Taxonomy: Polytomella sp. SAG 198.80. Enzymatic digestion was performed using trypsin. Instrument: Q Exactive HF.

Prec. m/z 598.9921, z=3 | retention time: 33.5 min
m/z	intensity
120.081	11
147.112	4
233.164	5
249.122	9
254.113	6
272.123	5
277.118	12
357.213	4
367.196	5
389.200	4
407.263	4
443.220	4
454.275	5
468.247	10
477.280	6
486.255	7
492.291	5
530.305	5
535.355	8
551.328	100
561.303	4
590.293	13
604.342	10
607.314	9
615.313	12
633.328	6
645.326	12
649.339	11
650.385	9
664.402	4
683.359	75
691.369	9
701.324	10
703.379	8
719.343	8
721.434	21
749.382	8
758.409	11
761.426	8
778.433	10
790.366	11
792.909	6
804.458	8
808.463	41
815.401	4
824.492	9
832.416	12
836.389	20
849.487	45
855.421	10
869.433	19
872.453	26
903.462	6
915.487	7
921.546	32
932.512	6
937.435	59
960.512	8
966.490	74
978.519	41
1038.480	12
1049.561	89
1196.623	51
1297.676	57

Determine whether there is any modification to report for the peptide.
No modifications to list.

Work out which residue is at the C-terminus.
K, lysine.

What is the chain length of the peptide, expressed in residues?
Residue count: 16.

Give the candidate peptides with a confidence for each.
IPSSITFAEAQDKFIK (confidence 0.99)

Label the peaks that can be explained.
147.112  y1
407.263  y3
535.355  y4
650.385  y5
778.433  y6
849.487  y7
978.519  y8
1049.561  y9
1196.623  y10
1297.676  y11
649.339  y11^2
749.382  y13^2
792.909  y14^2
761.426  y6-NH3
960.512  y8-H2O
590.293  y10-NH3^2
367.196  b4-H2O
254.113  int PSS-H2O
272.123  int PSS
389.200  int SSIT
443.220  int AQDK
486.255  int PSSIT
120.081  Imm-F

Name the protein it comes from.
Glutamine amidotransferase type-2 domain-containing protein (PPAR00522_LOCUS19650, A0A7S0VRE8, Polytomella parva), residues 807 to 822 (shared; other genes: 2).

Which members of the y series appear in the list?
y1, y3, y4, y5, y6, y7, y8, y9, y10, y11, y13 and y14.

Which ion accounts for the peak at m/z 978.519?
At m/z 978.519 the ion is y8, which denotes the last 8 residues (EAQDKFIK), charge 1+.

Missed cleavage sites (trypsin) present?
After K13; 1 in total.